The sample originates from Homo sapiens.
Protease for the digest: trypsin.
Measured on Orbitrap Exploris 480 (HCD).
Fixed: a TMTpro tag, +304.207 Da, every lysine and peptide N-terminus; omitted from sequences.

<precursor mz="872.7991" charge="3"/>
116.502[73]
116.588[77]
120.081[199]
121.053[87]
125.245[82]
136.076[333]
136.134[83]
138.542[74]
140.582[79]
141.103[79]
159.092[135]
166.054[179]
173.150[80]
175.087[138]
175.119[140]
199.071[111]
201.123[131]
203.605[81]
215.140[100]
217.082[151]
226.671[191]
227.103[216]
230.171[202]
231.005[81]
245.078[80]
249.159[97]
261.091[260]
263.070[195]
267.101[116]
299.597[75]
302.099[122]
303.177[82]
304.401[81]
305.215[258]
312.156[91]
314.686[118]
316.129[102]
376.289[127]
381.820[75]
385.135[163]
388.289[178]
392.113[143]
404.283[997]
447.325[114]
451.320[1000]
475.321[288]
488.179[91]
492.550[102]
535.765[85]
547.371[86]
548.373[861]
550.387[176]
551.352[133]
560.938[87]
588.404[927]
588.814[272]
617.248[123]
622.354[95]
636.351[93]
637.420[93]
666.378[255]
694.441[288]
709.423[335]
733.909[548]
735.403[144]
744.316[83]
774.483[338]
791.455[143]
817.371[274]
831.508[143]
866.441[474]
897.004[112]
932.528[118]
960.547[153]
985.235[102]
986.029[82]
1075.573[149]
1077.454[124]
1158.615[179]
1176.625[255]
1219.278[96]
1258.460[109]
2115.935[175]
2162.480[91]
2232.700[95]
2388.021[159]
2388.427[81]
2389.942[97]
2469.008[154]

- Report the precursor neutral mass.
  2615.375 Da, which is the difference m/z − 1.00728 multiplied by 3.

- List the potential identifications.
  GIIWGEDTLMEYLENPK
Reliability: very strong

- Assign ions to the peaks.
  136.076 = immonium Y; 159.092 = immonium W; 302.099 = int. GED; 305.215 = whole tag; 447.325 = a2; 451.320 = y1; 475.321 = b2; 488.179 = int. WGED; 548.373 = y2; 588.404 = b3; 774.483 = b4; 791.455 = y4; 831.508 = b5; 960.547 = b6; 1075.573 = b7; 1158.615 = b8-H2O; 1176.625 = b8

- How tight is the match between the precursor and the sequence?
  The deviation from the calculated m/z of 872.8007 is -1.8 ppm.